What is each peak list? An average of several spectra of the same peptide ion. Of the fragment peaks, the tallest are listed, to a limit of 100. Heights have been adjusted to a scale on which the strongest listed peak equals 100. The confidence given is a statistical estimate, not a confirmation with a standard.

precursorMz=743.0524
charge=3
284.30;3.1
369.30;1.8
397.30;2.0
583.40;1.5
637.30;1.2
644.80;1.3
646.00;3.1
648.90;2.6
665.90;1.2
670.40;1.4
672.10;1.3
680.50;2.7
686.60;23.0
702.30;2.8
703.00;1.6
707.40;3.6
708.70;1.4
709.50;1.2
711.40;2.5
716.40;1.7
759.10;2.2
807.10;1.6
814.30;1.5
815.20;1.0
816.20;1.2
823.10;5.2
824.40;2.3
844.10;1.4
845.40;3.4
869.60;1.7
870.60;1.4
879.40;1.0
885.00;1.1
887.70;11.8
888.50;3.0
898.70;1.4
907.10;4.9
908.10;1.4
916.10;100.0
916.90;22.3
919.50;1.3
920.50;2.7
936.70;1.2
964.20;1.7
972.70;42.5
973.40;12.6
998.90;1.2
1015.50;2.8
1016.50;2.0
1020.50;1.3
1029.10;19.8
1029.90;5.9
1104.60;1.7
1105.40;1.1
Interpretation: GILLGEQLLADGTTM[Oxidation]DWHLK
Confidence: firm, 99%
Formula: C99H159N25O31S; Share of listed intensity explained: 68%; Protein: Protein nucleotidyltransferase SelO (selO, P77649); Location: 88-107; Organism: Escherichia coli
What each peak is:
* 845.40 = y6
* 646.00 = y11++
* 702.30 = y12++
* 759.10 = y13++
* 887.70 = y15++
* 972.70 = y17++
* 648.90 = y17+++
* 1029.10 = y18++
* 686.60 = y18+++
* 284.30 = b3
* 711.40 = b7
* 824.40 = b8
* 920.50 = b9-NH3
* 916.10 = y16++ or b17++

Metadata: Material from Escherichia coli was analysed. Fragmentation technique: CID. The fragment scans are low resolution (about ±0.5 m/z).